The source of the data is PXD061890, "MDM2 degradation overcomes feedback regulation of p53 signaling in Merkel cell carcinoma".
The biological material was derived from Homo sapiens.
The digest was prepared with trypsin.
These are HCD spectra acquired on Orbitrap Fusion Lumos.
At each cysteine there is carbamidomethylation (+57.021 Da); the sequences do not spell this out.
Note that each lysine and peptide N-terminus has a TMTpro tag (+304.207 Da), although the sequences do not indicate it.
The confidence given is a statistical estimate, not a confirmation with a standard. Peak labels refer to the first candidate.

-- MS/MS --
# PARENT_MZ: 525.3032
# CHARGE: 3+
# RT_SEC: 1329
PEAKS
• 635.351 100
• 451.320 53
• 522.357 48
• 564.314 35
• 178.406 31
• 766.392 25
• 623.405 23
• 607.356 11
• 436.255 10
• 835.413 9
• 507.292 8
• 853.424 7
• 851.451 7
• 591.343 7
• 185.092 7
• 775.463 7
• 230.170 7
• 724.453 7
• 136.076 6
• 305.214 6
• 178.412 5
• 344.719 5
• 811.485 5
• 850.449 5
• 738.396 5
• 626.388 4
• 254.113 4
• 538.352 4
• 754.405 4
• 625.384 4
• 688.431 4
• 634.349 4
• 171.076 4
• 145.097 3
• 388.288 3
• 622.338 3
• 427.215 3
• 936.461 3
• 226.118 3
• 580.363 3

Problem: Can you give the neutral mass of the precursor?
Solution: 1572.888 Da, found by subtracting 1.00728 from the m/z and multiplying the difference by 3.

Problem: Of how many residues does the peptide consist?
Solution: The peptide has 9 residues.

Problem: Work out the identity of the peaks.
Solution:
451.320 → y1
538.352 → y2
625.384 → y3
724.453 → y4
622.338 → b3
850.449 → b5
305.214 → tag ion

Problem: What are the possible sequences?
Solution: ETSLDVSSK - 99%

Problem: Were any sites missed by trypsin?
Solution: No site was missed.